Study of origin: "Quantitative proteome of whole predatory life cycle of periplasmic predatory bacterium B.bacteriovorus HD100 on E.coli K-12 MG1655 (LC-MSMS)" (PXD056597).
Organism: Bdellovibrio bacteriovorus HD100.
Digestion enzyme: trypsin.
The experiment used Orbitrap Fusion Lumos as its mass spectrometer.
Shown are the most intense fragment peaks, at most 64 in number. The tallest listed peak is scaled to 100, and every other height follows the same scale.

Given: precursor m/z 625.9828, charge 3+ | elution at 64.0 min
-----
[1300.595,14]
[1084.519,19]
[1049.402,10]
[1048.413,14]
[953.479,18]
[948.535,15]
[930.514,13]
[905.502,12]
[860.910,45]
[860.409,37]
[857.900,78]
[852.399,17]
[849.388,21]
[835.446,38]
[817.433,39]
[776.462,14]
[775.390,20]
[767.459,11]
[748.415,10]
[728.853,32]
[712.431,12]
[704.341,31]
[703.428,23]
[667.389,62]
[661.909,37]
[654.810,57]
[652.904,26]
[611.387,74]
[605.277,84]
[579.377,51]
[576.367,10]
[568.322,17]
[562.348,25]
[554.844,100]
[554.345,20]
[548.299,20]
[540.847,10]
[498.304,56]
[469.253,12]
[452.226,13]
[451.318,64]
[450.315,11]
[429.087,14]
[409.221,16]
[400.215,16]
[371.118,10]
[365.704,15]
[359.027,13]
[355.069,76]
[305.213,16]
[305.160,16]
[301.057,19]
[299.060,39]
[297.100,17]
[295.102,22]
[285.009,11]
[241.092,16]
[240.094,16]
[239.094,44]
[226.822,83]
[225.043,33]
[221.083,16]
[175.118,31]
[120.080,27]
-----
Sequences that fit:
- (tmtpro)-DRSEMNGDVVFFR (99%)
Mods: a TMTpro tag on the N-terminus | Calculated monoisotopic mass: 1874.9270 Da | Explained intensity: 25% | Cleavages seen: 8 of 12 | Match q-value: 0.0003 | Observed mass: 1874.927 Da
Peak labels:
-----
[1300.595,14] <y11>
[1084.519,19] <y9>
[1049.402,10] <n/a>
[1048.413,14] <n/a>
[953.479,18] <y8>
[948.535,15] <n/a>
[930.514,13] <n/a>
[905.502,12] <n/a>
[860.910,45] <n/a>
[860.409,37] <n/a>
[857.900,78] <n/a>
[852.399,17] <n/a>
[849.388,21] <n/a>
[835.446,38] <n/a>
[817.433,39] <n/a>
[776.462,14] <n/a>
[775.390,20] <b4-NH3>
[767.459,11] <n/a>
[748.415,10] <n/a>
[728.853,32] <y12++>
[712.431,12] <n/a>
[704.341,31] <b10++>
[703.428,23] <n/a>
[667.389,62] <y5>
[661.909,37] <n/a>
[654.810,57] <b9++>
[652.904,26] <n/a>
[611.387,74] <n/a>
[605.277,84] <b8++>
[579.377,51] <n/a>
[576.367,10] <n/a>
[568.322,17] <y4>
[562.348,25] <n/a>
[554.844,100] <n/a>
[554.345,20] <n/a>
[548.299,20] <n/a>
[540.847,10] <n/a>
[498.304,56] <n/a>
[469.253,12] <y3>
[452.226,13] <y3-NH3>
[451.318,64] <n/a>
[450.315,11] <n/a>
[429.087,14] <n/a>
[409.221,16] <n/a>
[400.215,16] <n/a>
[371.118,10] <n/a>
[365.704,15] <n/a>
[359.027,13] <n/a>
[355.069,76] <n/a>
[305.213,16] <intact tag>
[305.160,16] <y2-NH3>
[301.057,19] <n/a>
[299.060,39] <n/a>
[297.100,17] <n/a>
[295.102,22] <n/a>
[285.009,11] <n/a>
[241.092,16] <n/a>
[240.094,16] <n/a>
[239.094,44] <n/a>
[226.822,83] <n/a>
[225.043,33] <n/a>
[221.083,16] <n/a>
[175.118,31] <y1>
[120.080,27] <imm F>
-----